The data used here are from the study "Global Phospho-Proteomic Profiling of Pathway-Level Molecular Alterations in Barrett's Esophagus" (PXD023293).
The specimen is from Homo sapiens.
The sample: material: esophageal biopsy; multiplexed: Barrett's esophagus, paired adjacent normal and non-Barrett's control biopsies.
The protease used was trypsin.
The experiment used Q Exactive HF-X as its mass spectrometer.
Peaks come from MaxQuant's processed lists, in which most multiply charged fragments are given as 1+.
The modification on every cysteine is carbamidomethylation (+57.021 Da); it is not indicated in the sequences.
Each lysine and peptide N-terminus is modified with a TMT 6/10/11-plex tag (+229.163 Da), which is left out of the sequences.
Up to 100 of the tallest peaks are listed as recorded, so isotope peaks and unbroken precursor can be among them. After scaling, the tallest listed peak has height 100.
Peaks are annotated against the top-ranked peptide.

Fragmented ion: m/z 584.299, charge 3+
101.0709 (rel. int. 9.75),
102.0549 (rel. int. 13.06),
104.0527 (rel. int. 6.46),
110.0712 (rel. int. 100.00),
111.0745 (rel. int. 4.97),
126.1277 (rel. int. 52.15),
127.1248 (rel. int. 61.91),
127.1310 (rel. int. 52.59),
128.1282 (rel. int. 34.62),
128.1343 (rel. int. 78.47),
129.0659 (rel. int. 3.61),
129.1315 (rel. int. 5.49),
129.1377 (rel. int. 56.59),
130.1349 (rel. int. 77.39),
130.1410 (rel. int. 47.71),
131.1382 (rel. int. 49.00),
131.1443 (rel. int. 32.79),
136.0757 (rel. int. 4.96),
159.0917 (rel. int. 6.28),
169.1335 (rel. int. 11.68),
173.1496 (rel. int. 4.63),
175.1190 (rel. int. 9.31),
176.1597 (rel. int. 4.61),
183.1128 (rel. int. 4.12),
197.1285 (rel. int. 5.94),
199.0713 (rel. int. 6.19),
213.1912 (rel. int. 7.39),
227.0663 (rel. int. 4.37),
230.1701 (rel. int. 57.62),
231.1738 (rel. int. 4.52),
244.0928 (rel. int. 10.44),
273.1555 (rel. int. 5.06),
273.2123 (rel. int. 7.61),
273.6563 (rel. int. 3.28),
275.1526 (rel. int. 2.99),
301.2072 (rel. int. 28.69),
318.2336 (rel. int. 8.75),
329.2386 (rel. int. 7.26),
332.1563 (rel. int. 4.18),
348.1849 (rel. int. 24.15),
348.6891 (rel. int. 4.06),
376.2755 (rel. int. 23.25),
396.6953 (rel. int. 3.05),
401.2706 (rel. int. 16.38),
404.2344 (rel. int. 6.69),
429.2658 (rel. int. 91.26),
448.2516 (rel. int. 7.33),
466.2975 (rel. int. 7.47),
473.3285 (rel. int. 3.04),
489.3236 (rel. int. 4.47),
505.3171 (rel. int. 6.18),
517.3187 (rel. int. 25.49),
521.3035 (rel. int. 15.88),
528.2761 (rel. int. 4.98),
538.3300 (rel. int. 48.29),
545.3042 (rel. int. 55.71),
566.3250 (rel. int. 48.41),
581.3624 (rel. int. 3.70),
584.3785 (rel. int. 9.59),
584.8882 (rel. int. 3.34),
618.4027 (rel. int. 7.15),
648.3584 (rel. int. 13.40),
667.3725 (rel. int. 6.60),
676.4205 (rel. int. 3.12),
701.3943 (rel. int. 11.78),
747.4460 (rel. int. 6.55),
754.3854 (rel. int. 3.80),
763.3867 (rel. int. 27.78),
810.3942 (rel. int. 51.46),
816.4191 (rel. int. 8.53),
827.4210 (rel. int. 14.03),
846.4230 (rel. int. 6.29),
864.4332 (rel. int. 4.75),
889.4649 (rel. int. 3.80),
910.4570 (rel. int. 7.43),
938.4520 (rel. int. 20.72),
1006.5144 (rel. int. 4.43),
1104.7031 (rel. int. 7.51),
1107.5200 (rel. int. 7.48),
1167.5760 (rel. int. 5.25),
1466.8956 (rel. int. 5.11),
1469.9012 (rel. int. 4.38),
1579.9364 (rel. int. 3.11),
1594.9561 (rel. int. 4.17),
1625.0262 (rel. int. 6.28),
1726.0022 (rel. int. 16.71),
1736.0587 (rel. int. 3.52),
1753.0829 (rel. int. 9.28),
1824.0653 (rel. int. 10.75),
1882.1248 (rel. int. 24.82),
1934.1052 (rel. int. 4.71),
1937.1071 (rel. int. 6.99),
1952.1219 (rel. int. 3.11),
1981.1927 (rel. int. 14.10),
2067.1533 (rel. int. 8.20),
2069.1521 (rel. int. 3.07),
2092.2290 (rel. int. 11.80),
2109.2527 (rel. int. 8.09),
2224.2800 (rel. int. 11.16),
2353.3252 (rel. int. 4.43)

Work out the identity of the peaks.
175.1190 is y(1), 448.2516 is y(4), 545.3042 is y(5), 273.1555 is y(5)(2+), 701.3943 is y(7), 816.4191 is y(8), 404.2344 is b(2), 517.3187 is b(3), 648.3584 is b(4), 763.3867 is b(5), 864.4332 is b(6), 1107.5200 is b(9), 332.1563 is y(3)-NH3, 528.2761 is y(5)-NH3, 846.4230 is b(6)-H2O, 489.3236 is a(3), 104.0527 is M immonium, 230.1701 is tag ion, 126.1277 is reporter, 127.1248 is reporter, 127.1310 is reporter, 128.1282 is reporter, 128.1343 is reporter, 129.1315 is reporter, 129.1377 is reporter, 130.1349 is reporter, 130.1410 is reporter, 131.1382 is reporter, 131.1443 is reporter, 231.1738 is tag ion+i, 273.6563 is y(5)(2+)+i

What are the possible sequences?
SSLMDTADGVPVSSR
Assignment confidence: very high

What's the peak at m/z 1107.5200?
The peak at m/z 1107.5200 is the ion b(9), which here means the first 9 residues (SSLMDTADG), charge 1+.

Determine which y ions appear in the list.
y1, y4, y5, y7 and y8.

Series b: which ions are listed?
b2, b3, b4, b5, b6 and b9.